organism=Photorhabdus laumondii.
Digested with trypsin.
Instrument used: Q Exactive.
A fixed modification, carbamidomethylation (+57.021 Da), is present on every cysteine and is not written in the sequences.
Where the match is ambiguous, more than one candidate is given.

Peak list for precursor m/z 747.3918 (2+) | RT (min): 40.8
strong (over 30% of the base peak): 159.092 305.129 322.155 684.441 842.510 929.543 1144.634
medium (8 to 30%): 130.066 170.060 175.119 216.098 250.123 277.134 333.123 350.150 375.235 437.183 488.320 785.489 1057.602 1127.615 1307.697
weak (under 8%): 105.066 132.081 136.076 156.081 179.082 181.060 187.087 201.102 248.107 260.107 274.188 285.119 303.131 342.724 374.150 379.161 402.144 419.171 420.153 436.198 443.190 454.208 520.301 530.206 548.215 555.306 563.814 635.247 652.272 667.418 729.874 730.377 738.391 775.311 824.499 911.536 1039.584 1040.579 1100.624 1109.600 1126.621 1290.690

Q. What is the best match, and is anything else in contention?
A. WYSQSGTPVLTVR (0.99)

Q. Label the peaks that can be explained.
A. 136.076 [imm. Y] | 159.092 [imm. W] | 175.119 [y1] | 216.098 [int SQ] | 274.188 [y2] | 285.119 [int SQS-H2O] | 303.131 [int SQS] | 322.155 [a2] | 342.724 [y6^2] | 350.150 [b2] | 375.235 [y3] | 379.161 [int YSQ] | 419.171 [b3-H2O] | 437.183 [b3] | 488.320 [y4] | 520.301 [y10-H2O^2] | 548.215 [b4-NH3] | 563.814 [y11-H2O^2] | 635.247 [b5-NH3] | 652.272 [b5] | 667.418 [y6-NH3] | 684.441 [y6] | 738.391 [parent-H2O^2] | 785.489 [y7] | 824.499 [y8-H2O] | 842.510 [y8] | 911.536 [y9-H2O] | 929.543 [y9] | 1039.584 [y10-H2O] | 1040.579 [y10-NH3] | 1057.602 [y10] | 1126.621 [y11-H2O] | 1127.615 [y11-NH3] | 1144.634 [y11] | 1307.697 [y12]

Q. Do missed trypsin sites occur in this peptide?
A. Missed sites: 0.

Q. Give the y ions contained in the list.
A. y1, y2, y3, y4, y6, y7, y8, y9, y10, y11 and y12.

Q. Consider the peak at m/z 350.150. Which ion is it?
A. Identity of m/z 350.150: b2 - the first 2 residues (WY), charge 1+.

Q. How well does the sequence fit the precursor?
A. That is an error of +1.1 ppm, since the calculated m/z is 747.3910.